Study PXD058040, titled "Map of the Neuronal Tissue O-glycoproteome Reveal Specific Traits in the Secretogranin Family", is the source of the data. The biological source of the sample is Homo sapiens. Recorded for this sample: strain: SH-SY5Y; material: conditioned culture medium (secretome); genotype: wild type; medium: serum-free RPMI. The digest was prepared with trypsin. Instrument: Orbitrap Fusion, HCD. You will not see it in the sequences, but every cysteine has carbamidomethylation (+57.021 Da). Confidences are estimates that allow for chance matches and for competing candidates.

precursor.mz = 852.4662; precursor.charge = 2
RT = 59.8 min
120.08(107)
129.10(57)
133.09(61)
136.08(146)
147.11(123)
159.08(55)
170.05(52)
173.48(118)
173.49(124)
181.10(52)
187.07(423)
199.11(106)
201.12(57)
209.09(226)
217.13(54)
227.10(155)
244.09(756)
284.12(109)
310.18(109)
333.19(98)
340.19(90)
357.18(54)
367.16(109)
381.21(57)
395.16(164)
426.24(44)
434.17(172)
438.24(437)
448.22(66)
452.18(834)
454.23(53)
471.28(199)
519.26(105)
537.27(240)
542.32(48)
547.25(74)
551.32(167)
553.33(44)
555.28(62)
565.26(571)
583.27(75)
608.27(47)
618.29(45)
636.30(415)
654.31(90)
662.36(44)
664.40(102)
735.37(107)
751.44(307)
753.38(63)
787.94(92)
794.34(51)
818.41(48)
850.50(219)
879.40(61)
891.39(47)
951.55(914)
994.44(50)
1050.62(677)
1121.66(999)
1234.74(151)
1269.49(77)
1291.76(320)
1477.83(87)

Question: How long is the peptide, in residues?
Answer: 17 residues.

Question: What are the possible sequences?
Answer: EPGEGLAVTVSLIGAYK
Assignment confidence: near certain

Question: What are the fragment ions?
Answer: 1121.66: y11; 951.55: y9; 452.18: b5-H2O; 244.09: internal GEG; 1050.62: y10; 565.26: b6-H2O; 438.24: y4; 187.07: internal GE; 636.30: b7-H2O; 1291.76: y13; 751.44: y7; 209.09: b2-H2O; 850.50: y8; 551.32: y5; 395.16: b4-H2O; 227.10: b2; 1234.74: y12; 136.08: immonium Y; 147.11: y1; 284.12: b3; 310.18: y2; 735.37: b8-H2O; 199.11: a2; 664.40: y6; 787.94: y16²⁺; 654.31: b7; 1477.83: y15; 583.27: b6; 753.38: b8; 555.28: a6; 201.12: internal VT; 129.10: y1-H2O; 381.21: y3; 159.08: internal GE-CO; 357.18: internal GEGL; 454.23: internal PGEGL

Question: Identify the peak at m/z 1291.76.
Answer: The ion at m/z 1291.76 is y13, corresponding to the last 13 residues (GLAVTVSLIGAYK), charge 1+.

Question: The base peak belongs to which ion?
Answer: Peak at m/z 1121.66, assigned y11: the last 11 residues (AVTVSLIGAYK), charge 1+.

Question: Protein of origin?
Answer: Procollagen C-endopeptidase enhancer 1 (PCOLCE, Q15113), residues 349 to 365.